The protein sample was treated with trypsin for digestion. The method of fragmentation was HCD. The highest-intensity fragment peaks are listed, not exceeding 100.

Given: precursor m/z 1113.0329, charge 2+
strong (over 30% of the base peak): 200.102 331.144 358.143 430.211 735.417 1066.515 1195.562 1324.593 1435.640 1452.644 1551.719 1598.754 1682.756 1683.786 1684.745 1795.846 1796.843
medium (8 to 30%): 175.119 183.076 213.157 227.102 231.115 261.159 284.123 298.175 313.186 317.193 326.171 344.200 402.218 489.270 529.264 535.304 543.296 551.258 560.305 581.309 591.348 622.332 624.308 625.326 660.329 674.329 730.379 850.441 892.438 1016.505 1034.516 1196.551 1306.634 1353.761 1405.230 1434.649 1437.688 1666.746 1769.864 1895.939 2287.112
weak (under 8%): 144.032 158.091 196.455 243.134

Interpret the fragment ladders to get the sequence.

Charge 2+ and m/z 1113.0329 put the neutral mass of the precursor at 2224.051 Da.

In the y series, reading runs from the C-terminus and begins at water plus a proton (19.018):
y1 175.119: +156.101 = R
y3 317.193: +142.074 = perhaps A + A
y5 535.304: +218.111 = a gap, perhaps A + F
y6 622.332: +87.028 = S
y7 735.417: +113.085 = L/I
y8 850.441: +115.024 = D
y10 1066.515: +216.074 = a gap, perhaps D + T, or E + S
y11 1195.562: +129.047 = E
y12 1324.593: +129.031 = E
y13 1452.644: +128.051 = Q
y14 1551.719: +99.075 = V
y15 1682.756: +131.037 = M
y16 1795.846: +113.090 = L/I
The last y ion falls 429.21 short of MH+, which corresponds to a gap of unknown composition

b ions in order from the N-terminus, measured from a proton (1.007):
b2 200.102: +199.095 = a gap, perhaps A + Q
b3 331.144: +131.042 = M
b4 430.211: +99.067 = V
b5 543.296: +113.085 = L/I
b6 674.329: +131.033 = M

From these steps alone: <199.095>MVLMVQEE<216.074>DLS<218.111><142.074>R. I and L are not distinguished.

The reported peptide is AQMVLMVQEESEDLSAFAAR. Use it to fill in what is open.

Gap 199.095 -> AQ (199.096)
Gap 216.074 -> SE (216.075)
Gap 218.111 -> AF (218.106)
Gap 142.074 -> AA (142.074)
Total: 2224.050 Da calculated, 2224.051 Da from the precursor.

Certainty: very strong, 99%
Peak identities:
175.12: y1
317.19: y3
535.30: y5
622.33: y6
735.42: y7
850.44: y8
1066.52: y10
1195.56: y11
1324.59: y12
1452.64: y13
1551.72: y14
1682.76: y15
1795.85: y16
200.10: b2
331.14: b3
430.21: b4
543.30: b5
674.33: b6
158.09: y1-17
1434.65: y13-18
1435.64: y13-17
183.08: b2-17
402.22: a4
213.16: int(VL)
231.12: int(MV)
344.20: int(MVL)
1796.84: y16 13C